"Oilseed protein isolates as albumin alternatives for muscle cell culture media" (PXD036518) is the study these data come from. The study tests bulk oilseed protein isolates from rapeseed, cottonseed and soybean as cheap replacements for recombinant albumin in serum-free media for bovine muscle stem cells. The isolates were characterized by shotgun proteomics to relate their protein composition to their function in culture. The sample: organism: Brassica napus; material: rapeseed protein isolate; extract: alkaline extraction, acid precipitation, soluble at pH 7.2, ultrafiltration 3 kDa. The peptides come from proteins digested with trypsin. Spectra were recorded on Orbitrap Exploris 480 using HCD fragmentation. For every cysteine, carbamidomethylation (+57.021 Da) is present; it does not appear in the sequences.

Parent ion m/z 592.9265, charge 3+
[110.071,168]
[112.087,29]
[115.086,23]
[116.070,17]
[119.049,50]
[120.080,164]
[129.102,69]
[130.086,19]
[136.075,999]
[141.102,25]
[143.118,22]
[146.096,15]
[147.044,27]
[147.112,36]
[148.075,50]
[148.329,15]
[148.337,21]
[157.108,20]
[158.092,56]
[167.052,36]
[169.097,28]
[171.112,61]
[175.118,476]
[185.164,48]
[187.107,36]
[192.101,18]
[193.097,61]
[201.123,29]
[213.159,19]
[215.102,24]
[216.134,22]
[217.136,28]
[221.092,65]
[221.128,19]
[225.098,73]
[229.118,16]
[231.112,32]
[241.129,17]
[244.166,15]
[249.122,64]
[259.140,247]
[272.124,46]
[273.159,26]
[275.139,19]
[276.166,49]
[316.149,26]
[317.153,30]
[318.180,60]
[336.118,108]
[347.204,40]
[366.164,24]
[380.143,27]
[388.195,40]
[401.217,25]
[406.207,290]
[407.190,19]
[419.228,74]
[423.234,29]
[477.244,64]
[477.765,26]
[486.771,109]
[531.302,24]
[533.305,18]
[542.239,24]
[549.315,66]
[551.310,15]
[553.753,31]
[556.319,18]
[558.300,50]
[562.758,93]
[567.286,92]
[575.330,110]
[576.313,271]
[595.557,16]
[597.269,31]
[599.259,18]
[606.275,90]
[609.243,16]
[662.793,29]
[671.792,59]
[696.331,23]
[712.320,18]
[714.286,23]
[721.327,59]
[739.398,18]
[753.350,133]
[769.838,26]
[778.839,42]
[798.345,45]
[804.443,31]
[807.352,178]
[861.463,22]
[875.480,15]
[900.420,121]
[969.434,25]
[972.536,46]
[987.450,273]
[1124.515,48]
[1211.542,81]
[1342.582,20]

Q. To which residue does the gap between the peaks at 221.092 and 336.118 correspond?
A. The match is aspartate (D): gap 115.026, residue mass 115.027.

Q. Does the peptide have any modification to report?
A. No, none to report.

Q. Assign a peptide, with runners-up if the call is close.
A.
* YGDVMSHSFGEGYATR - 0.99

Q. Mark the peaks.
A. {"imm. Y": 136.075, "y1": 175.118, "y9": 987.450, "y2-NH3": 259.140, "y15^2": 807.352, "imm. H": 110.071, "imm. F": 120.080, "y7": 753.350, "y8": 900.420, "b3": 336.118, "y10^2": 562.758, "y5": 567.286, "y11^2": 606.275, "y11": 1211.542, "int SH": 225.098, "b2": 221.092, "a2": 193.097, "y13^2": 721.327, "y12^2": 671.792, "y1-NH3": 158.092, "y2": 276.166, "y10": 1124.515, "int GDV": 272.124, "y15-H2O^2": 798.345, "y14^2": 778.839, "y3": 347.204, "int DV-CO": 187.107, "y10-H2O^2": 553.753, "y11-H2O^2": 597.269, "y12-H2O^2": 662.793, "imm. R-NH3": 112.087, "y14-H2O^2": 769.838, "y9-H2O": 969.434, "int DV": 215.102, "y6": 696.331, "y12": 1342.582, "y1-H2O": 157.108, "y5-H2O^2": 275.139, "y13-H2O^2": 712.320}

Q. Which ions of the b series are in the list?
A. b2 and b3.

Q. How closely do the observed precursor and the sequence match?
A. Against the calculated m/z of 592.9264, the error is +0.2 ppm.

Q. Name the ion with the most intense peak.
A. Peak m/z 136.075 -> imm. Y: the immonium ion of tyrosine.

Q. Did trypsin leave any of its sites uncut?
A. Missed sites: 0.